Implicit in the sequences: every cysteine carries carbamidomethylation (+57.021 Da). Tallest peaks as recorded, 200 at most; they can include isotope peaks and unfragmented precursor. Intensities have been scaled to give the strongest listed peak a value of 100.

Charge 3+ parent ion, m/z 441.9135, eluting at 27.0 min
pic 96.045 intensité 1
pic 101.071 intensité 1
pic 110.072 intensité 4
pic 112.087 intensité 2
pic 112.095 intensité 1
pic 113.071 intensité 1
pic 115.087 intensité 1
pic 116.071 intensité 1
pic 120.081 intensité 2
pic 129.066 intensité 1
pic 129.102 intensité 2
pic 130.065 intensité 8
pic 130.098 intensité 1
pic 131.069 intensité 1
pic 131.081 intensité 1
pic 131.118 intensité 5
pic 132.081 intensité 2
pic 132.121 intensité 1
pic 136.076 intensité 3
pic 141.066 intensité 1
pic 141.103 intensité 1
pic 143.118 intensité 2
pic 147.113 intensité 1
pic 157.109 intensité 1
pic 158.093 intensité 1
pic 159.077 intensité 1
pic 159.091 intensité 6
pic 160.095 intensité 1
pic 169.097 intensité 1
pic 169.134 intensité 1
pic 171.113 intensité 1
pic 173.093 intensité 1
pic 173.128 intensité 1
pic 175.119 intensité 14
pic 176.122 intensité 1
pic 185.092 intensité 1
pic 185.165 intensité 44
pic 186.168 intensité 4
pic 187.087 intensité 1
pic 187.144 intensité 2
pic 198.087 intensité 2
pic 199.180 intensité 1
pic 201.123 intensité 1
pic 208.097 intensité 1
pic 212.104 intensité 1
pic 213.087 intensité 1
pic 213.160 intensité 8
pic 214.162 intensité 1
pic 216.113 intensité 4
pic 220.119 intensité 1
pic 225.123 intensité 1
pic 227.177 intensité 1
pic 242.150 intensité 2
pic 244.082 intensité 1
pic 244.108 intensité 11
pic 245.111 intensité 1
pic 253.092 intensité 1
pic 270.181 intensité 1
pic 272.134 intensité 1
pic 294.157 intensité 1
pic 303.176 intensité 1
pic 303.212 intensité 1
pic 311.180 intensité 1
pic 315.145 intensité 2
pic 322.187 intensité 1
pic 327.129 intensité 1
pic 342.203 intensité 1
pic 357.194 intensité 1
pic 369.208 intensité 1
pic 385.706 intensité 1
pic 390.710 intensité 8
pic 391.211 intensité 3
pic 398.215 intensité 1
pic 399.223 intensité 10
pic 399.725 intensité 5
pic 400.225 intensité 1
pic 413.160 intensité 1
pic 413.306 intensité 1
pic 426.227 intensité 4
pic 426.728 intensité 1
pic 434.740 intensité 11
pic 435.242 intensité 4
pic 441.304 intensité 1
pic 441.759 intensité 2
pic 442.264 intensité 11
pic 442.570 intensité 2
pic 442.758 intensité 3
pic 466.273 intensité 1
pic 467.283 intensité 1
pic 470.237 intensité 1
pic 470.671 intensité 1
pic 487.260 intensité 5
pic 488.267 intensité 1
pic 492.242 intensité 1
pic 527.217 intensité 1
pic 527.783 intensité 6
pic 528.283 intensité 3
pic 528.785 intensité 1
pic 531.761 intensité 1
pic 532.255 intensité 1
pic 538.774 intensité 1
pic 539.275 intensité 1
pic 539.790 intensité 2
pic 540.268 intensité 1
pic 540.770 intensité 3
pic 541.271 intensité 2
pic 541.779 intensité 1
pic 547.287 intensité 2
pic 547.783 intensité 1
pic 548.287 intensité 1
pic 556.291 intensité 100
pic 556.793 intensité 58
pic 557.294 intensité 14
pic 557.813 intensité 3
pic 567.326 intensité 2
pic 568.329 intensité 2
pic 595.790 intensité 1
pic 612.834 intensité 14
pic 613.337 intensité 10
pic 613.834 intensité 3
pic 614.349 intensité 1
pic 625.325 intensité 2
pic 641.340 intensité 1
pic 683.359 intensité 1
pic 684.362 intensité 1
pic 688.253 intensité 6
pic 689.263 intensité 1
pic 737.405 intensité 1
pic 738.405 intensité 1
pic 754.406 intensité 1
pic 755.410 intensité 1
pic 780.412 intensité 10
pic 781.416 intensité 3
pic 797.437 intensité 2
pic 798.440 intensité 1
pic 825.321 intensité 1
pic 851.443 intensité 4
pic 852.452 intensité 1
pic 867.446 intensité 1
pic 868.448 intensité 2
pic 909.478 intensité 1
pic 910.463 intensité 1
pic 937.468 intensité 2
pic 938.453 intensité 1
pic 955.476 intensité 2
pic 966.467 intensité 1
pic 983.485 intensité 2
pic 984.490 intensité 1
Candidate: VIGWAPGRPSQR (prob. 99%)
Mods: none
Chemical formula: C59H94N20O15
Calculated mass: 1322.7208 Da
Cleavages seen: 9 of 11
Neutral mass: 1322.719 Da
Order taken from the database: P6-G7, P9-S10
What each peak is:
101.071 imm. Q
112.087 imm. R-NH3
141.103 int. AP-CO
143.118 int. IG-CO
157.109 y1-H2O
158.093 y1-NH3
159.091 imm. W
160.095 imm. W M+1
169.097 int. AP
171.113 int. IG
175.119 y1
176.122 y1 M+1
185.092 int. PS
185.165 a2
186.168 a2 M+1
213.160 b2
214.162 b2 M+1
216.113 int. GW-CO
244.108 int. GW
245.111 int. GW M+1
270.181 b3
303.176 y2
311.180 int. PGR
315.145 int. GWA
322.187 y5 2+
357.194 int. IGW
390.710 y7-NH3 2+
391.211 y7-NH3 2+ M+1
398.215 int. GRPS
399.223 y7 2+
399.725 y7 2+ M+1
400.225 y7 2+ M+2
426.227 y8-NH3 2+
426.728 y8-NH3 2+ M+1
434.740 y8 2+
435.242 y8 2+ M+1
470.237 y4-NH3
487.260 y4
488.267 y4 M+1
527.783 y9 2+
528.283 y9 2+ M+1
528.785 y9 2+ M+2
547.287 y10-H2O 2+
547.783 y10-H2O 2+ M+1
548.287 y10-H2O 2+ M+2
556.291 y10 2+
556.793 y10 2+ M+1
557.294 y10 2+ M+2
612.834 y11 2+
613.337 y11 2+ M+1
613.834 y11 2+ M+2
683.359 y6-NH3
684.362 y6-NH3 M+1
780.412 y7-NH3
781.416 y7-NH3 M+1
797.437 y7
798.440 y7 M+1
851.443 y8-NH3
852.452 y8-NH3 M+1

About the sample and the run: The sample under study is from Frankia alni ACN14a. Experimental condition: strain: ACN14a. The digest was prepared with trypsin. Acquisition instrument: Q Exactive.